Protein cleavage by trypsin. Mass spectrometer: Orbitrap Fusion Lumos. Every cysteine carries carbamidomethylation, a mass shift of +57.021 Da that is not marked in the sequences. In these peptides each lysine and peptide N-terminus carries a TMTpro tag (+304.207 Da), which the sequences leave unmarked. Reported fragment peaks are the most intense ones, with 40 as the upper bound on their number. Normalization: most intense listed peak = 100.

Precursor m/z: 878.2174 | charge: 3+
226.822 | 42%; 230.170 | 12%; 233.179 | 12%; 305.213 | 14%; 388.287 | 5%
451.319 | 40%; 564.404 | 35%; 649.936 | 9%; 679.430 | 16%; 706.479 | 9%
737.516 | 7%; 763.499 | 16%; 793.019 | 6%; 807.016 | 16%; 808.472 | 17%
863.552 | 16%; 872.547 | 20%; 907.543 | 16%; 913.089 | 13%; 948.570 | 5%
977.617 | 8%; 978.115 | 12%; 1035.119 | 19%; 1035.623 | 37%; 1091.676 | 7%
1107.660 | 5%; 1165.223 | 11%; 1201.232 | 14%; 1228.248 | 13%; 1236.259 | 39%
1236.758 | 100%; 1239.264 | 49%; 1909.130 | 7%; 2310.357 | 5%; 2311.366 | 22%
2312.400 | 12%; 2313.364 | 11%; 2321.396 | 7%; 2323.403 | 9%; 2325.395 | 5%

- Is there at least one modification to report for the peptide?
  None.

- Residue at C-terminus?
  Lysine (K).

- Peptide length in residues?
  12 residues.

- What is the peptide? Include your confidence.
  {"KKELNSIVEDLK": "very high"}

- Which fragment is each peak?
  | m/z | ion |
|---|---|
| 451.32 | y1 |
| 1035.62 | b10(2+)+i |
| 564.40 | y2 |
| 872.55 | precursor-NH3(3+) |
| 1035.12 | b10(2+) |
| 808.47 | y4 |
| 807.02 | b6(2+) |
| 907.54 | y5 |
| 679.43 | y3 |
| 863.55 | b7(2+) |
| 763.50 | b5(2+) |
| 305.21 | intact tag |
| 913.09 | b8(2+) |
| 978.12 | b9(2+)+i |
| 706.48 | b4(2+) |
| 649.94 | b3(2+) |
| 977.62 | b9(2+) |
| 737.52 | b1 |
| 1091.68 | b11(2+) |
| 948.57 | y11(2+) |
| 1107.66 | y7 |

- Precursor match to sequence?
  Compared with the calculated m/z (878.2179), the error amounts to -0.5 ppm.

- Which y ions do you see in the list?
  y1, y2, y3, y4, y5, y7 and y11.